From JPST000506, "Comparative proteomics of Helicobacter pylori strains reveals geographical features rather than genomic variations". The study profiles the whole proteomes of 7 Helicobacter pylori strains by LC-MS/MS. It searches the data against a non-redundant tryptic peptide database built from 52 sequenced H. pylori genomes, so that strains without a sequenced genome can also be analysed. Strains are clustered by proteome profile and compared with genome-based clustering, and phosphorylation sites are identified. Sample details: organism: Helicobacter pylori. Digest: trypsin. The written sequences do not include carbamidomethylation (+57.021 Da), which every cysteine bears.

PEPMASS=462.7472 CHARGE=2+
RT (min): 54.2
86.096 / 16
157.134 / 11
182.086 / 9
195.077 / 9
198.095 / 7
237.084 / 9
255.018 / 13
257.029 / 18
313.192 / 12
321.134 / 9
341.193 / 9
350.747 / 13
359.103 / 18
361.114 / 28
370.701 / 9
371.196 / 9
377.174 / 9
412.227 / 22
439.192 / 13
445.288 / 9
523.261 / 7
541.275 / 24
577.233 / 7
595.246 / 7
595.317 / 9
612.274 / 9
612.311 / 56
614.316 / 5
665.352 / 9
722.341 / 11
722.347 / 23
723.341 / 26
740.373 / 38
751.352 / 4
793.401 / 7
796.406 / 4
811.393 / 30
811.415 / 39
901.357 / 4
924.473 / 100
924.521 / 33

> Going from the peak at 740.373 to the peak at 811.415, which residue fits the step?
They sit 71.042 apart, and that matches alanine (A) (residue mass 71.037).

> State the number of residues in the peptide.
9 residues long.

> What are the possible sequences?
LAQAEAGHK (0.99)

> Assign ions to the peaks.
immonium L/I = 86.096; a2 = 157.134; b3 = 313.192; y3 = 341.193; y4 = 412.227; y5-H2O = 523.261; y5 = 541.275; y6 = 612.311; y7-H2O = 722.347; y7-NH3 = 723.341; y7 = 740.373; y8-H2O = 793.401; y8 = 811.415

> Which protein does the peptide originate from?
36 kDa antigen (HP_1488, P94851, Helicobacter pylori), residues 86 to 94.

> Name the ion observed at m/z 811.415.
m/z 811.415 is due to y8, that is, the last 8 residues (AQAEAGHK), charge 1+.

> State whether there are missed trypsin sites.
The peptide contains none.

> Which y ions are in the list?
y3, y4, y5, y6, y7 and y8.